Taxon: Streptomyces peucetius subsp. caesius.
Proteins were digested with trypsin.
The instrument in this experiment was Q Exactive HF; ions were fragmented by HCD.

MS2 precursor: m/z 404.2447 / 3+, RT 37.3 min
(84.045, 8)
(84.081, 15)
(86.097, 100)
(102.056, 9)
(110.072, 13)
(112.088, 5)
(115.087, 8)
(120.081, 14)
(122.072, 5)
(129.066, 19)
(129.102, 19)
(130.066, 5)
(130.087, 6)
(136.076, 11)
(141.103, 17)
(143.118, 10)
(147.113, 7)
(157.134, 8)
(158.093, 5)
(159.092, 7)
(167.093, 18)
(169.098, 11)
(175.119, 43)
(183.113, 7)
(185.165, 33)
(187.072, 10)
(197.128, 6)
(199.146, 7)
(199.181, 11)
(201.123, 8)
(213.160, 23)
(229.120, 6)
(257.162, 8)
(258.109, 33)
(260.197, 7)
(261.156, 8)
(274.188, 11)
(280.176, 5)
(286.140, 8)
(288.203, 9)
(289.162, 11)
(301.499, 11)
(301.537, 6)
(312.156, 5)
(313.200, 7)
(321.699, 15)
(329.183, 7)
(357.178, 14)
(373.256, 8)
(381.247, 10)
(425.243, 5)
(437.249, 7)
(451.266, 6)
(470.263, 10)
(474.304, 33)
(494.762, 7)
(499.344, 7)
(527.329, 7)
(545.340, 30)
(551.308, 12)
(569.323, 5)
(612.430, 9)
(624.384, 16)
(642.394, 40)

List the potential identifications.
1. IVAGEVPATVVR, near certain, 99%

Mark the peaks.
mz,ion
86.10,immonium L/I
175.12,y1
642.39,y6
474.30,y4
185.17,a2
258.11,internal-AGE
545.34,y5
213.16,b2
129.07,internal-AG
141.10,internal-PA-28
624.38,y6-18
321.70,y6^2
357.18,internal-VAGE
169.10,internal-PA
274.19,y2
187.07,internal-GE
470.26,b5
102.06,immonium E
201.12,internal-TV
84.05,immonium E-18
286.14,internal-GEV
373.26,y3
257.16,y2-17
183.11,internal-TV-18
199.15,internal-VV
527.33,y5-18
197.13,internal-VP
229.12,internal-EV
158.09,y1-17
112.09,immonium R-17

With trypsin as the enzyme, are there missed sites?
No missed sites.

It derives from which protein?
Histidine triad nucleotide-binding protein (OGH68_11545, A0ABY6I5E8), residues 14 to 25.

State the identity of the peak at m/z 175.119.
The peak at m/z 175.119 is assigned to y1, which represents the last residue (R), charge 1+.